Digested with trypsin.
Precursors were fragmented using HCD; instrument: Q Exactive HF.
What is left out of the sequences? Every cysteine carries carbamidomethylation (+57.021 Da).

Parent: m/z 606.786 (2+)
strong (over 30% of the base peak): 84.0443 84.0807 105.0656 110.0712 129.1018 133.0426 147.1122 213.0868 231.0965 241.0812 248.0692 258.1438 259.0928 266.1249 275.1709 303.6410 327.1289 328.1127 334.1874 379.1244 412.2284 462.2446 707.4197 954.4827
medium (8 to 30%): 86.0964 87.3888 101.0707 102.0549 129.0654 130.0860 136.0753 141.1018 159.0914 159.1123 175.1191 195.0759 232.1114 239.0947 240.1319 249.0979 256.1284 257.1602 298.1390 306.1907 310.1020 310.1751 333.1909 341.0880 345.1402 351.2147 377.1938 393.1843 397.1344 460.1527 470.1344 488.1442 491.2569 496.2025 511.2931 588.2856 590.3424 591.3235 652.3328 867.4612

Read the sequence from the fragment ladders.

The precursor is at m/z 606.786, its charge is 2+, and its neutral mass is 1211.557 Da.

y-ion ladder, read starting at the C-terminus, from H2O plus a proton (19.018):
y1 147.1122: +128.0944 = K
y2 275.1709: +128.0587 = Q
y3 412.2284: +137.0575 = H
y4 511.2931: +99.0647 = V
y6 707.4197: +196.1266 = possibly P + V
y7 867.4612: +160.0415 = C(+57.02)
y8 954.4827: +87.0215 = S
The last y ion falls 258.08 short of MH+, which corresponds to perhaps E + E

From these steps alone: <gap 258.08>SC<gap 196.1266>VHQK.

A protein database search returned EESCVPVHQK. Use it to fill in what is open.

The gap of 258.08 is EE, calculated 258.085.
The gap of 196.1266 is VP, calculated 196.121.
Its calculated mass is 1211.560 Da, and the precursor gives 1211.557.

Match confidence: almost certain
What each peak is: 84.0443 Imm-E-18; 84.0807 Imm-K-17; 101.0707 Imm-Q; 102.0549 a1; 110.0712 Imm-H; 129.1018 y1-18; 130.0860 y1-17; 133.0426 Imm-C(cam); 147.1122 y1; 231.0965 a2; 241.0812 b2-18; 257.1602 y2-18; 258.1438 y2-17; 259.0928 b2; 275.1709 y2; 328.1127 b3-18; 334.1874 internal PVH; 412.2284 y3; 462.2446 internal PVHQ; 488.1442 b4-18; 511.2931 y4; 591.3235 y5-17; 707.4197 y6; 867.4612 y7; 954.4827 y8